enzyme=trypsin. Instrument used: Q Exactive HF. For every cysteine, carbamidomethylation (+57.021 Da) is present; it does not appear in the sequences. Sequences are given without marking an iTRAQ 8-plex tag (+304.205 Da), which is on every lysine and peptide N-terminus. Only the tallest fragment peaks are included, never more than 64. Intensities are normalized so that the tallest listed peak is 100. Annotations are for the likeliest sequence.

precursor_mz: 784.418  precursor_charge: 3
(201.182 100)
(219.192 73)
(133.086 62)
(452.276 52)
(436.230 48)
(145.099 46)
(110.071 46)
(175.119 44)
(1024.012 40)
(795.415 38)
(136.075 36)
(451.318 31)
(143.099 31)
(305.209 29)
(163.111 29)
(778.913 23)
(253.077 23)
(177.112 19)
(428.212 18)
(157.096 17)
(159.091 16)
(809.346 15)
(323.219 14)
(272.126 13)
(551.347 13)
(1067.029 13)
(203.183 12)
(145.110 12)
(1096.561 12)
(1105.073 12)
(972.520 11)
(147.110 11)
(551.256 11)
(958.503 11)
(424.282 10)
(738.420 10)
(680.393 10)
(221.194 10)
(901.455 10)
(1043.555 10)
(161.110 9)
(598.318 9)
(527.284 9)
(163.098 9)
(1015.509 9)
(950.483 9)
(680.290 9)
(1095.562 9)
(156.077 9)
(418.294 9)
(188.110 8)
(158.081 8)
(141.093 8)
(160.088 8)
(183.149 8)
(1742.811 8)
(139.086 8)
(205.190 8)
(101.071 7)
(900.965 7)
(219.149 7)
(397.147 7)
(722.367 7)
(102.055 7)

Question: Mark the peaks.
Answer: E immonium at 102.06 | y1 at 175.12 | a1 at 424.28 | y3 at 436.23 | b1 at 452.28 | y4 at 551.26 | b2 at 551.35 | y5 at 680.29 | b3 at 680.39 | y9 2+ at 722.37 | y10 2+ at 778.91 | b4 at 795.42 | y6 at 809.35 | y12 2+ at 900.97 | y13 2+ at 950.48 | b11 2+ at 958.50

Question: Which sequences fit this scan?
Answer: FVEDITTKEEDFNR [confident, 99%]

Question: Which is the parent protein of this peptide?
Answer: Coatomer subunit epsilon (C7M84_001390, A0A423TTZ4), residues 276 to 289.

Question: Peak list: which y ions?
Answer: y1, y3, y4, y5, y6, y9, y10, y12 and y13.